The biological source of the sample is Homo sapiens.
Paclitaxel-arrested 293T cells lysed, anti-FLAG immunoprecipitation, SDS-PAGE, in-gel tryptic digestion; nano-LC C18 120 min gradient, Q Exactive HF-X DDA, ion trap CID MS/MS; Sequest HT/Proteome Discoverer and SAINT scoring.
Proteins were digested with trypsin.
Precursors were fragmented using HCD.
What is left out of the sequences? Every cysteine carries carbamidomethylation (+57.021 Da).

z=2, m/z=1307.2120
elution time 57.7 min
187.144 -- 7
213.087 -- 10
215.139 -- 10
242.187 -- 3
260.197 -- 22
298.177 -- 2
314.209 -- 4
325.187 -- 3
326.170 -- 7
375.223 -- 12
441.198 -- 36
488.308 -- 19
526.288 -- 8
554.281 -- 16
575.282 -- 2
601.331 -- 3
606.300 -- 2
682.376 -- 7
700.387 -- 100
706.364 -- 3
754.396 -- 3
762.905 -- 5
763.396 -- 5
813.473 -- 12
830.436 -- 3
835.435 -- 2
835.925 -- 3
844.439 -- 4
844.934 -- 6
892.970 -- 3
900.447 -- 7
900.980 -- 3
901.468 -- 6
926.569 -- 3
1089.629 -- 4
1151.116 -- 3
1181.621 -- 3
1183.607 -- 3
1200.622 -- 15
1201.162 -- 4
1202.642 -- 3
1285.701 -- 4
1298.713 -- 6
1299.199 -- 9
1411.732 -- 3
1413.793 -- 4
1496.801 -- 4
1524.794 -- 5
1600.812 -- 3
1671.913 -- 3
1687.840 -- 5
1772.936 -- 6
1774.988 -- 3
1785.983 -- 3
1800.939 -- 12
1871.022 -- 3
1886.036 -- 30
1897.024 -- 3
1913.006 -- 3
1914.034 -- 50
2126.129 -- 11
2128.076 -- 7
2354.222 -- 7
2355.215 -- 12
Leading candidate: TLVQNNCLTRPNIYLIPDIDLK (99%)
Modified residues: only the fixed ones | Explained intensity: 83% | Bond coverage: 11 of 21 | Protein match: SWI/SNF complex subunit SMARCC1 (SMARCC1, Q92922) | Position in protein: 158-179 | Taxon: Homo sapiens | Neutral mass: 2612.409 Da | Residues the ladder does not order: T1-L2, Q4-R10, P11-N12, P17-D18, L21-K22
Peaks accounted for:
187.144 -- 7 a2
213.087 -- 10 internal PD
215.139 -- 10 b2
242.187 -- 3 y2-H2O
260.197 -- 22 y2
298.177 -- 2 ?
314.209 -- 4 b3
325.187 -- 3 internal PNI
326.170 -- 7 internal IPD
375.223 -- 12 y3
441.198 -- 36 internal PDID
488.308 -- 19 y4
526.288 -- 8 ?
554.281 -- 16 internal PDIDL
575.282 -- 2 ?
601.331 -- 3 ?
606.300 -- 2 ?
682.376 -- 7 y6-H2O
700.387 -- 100 y6
706.364 -- 3 b12 2+
754.396 -- 3 b13-NH3 2+
762.905 -- 5 b13 2+
763.396 -- 5 ?
813.473 -- 12 y7
830.436 -- 3 ?
835.435 -- 2 b14-H2O 2+
835.925 -- 3 b14-NH3 2+
844.439 -- 4 b14 2+
844.934 -- 6 b14 2+ M+1
892.970 -- 3 ?
900.447 -- 7 ?
900.980 -- 3 b15 2+
901.468 -- 6 ?
926.569 -- 3 y8
1089.629 -- 4 y9
1151.116 -- 3 ?
1181.621 -- 3 ?
1183.607 -- 3 b10-NH3
1200.622 -- 15 b10
1201.162 -- 4 ?
1202.642 -- 3 ?
1285.701 -- 4 ?
1298.713 -- 6 precursor-NH3 2+
1299.199 -- 9 ?
1411.732 -- 3 b12
1413.793 -- 4 y12
1496.801 -- 4 a13
1524.794 -- 5 b13
1600.812 -- 3 ?
1671.913 -- 3 ?
1687.840 -- 5 b14
1772.936 -- 6 ?
1774.988 -- 3 ?
1785.983 -- 3 ?
1800.939 -- 12 b15
1871.022 -- 3 ?
1886.036 -- 30 a16
1897.024 -- 3 b16-NH3
1913.006 -- 3 ?
1914.034 -- 50 b16
2126.129 -- 11 b18
2128.076 -- 7 ?
2354.222 -- 7 b20
2355.215 -- 12 b20 M+1